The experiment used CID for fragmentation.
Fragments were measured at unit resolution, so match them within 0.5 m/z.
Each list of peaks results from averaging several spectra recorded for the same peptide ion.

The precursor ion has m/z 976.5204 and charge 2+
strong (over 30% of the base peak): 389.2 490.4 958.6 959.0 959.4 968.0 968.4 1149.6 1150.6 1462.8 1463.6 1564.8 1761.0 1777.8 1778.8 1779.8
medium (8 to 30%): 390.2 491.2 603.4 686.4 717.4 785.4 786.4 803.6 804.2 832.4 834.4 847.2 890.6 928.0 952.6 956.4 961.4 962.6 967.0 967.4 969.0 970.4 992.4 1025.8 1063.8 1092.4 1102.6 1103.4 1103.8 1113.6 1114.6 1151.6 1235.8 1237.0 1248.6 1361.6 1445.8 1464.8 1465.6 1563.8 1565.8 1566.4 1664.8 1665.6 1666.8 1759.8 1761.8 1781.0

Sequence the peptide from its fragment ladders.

Converting the precursor at m/z 976.5204 (2+) to neutral mass gives 1951.026 Da.

y ladder (C-terminus first), start = water + proton (19.018):
y(n) 389.2: +370.2 = an unassigned stretch
y(n) 490.4: +101.2 = T
y(n) 603.4: +113.0 = L/I
y(n) 717.4: +114.0 = N
y(n) 832.4: +115.0 = D
y(n) 961.4: +129.0 = E
y(n) 1149.6: +188.2 = perhaps G + M, or S + T (order unknown)
y(n) 1248.6: +99.0 = V
y(n) 1361.6: +113.0 = L/I
Last y ion to whole peptide (MH+): 590.4 = an unassigned stretch

Stepping through the b ions from the N-terminus, beginning from a proton (1.007):
b(n) 803.6: +802.6 = an unassigned stretch
b(n) 890.6: +87.0 = S
b(n) 1235.8: +345.2 = an unassigned stretch
b(n) 1462.8: +227.0 = perhaps A + R, or K/Q + V, or L/I + N (order unknown)
b(n) 1563.8: +101.0 = T
b(n) 1664.8: +101.0 = T
b(n) 1777.8: +113.0 = L/I
Last b -> MH+ - H2O (whole peptide): 156.2 = R

From b 890.6, y 961.4 and the neutral mass: 101.0 = T

Together the steps give [590.4]LVSTEDNLTTLR, with each open stretch written as its mass. L is written for L/I.

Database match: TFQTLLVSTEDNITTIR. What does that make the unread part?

TFQTL accounts for the 590.4 gap (calc. 590.306).
Calculated mass 1951.026 Da; observed 1951.026 Da.

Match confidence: confident
Peaks accounted for: 389.2 [y3], 490.4 [y4], 603.4 [y5], 717.4 [y6], 832.4 [y7], 961.4 [y8], 1149.6 [y10], 1248.6 [y11], 1361.6 [y12], 803.6 [b7], 890.6 [b8], 1235.8 [b11], 1462.8 [b13], 1563.8 [b14], 1664.8 [b15], 1777.8 [b16], 686.4 [b6-H2O], 785.4 [b7-H2O], 786.4 [b7-NH3], 1102.6 [b10-H2O], 1445.8 [b13-NH3], 1759.8 [b16-H2O], 968.0 [p-H2O++], 968.4 [p-NH3++], 390.2 [y3 iso1], 491.2 [y4 iso1], 962.6 [y8 iso1], 1103.4 [b10-H2O iso1], 1564.8 [b14 iso1], 1778.8 [b16 iso1]